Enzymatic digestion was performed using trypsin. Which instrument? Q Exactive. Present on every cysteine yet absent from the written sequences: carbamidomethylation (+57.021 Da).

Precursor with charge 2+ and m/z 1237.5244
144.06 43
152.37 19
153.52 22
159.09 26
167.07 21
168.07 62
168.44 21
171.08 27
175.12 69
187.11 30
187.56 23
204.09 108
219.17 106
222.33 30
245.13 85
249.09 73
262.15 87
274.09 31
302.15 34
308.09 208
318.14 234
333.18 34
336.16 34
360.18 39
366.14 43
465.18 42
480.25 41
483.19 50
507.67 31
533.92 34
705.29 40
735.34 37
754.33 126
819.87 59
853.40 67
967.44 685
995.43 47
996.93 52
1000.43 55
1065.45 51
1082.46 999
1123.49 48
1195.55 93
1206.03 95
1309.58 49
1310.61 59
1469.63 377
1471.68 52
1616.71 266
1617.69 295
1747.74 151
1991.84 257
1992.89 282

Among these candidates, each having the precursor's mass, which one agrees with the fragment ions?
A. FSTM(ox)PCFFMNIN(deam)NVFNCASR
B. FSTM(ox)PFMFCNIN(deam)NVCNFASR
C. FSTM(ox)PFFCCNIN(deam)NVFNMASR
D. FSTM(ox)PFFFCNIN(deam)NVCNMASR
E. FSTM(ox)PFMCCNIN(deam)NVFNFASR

FSTM(ox)PFMFCNIN(deam)NVCNFASR, labeled B.

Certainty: secure, 98%
Fragment ions: 175.12 y1; 245.13 y2-NH3; 249.09 int. TM(ox); 262.15 y2; 318.14 b3-H2O; 333.18 y3; 336.16 b3; 465.18 b4-H2O; 480.25 y4; 483.19 b4; 754.33 y6; 853.40 y7; 967.44 y8; 1065.45 y9-NH3; 1082.46 y9; 1195.55 y10; 1309.58 y11; 1469.63 y12; 1616.71 y13; 1747.74 y14; 1991.84 y16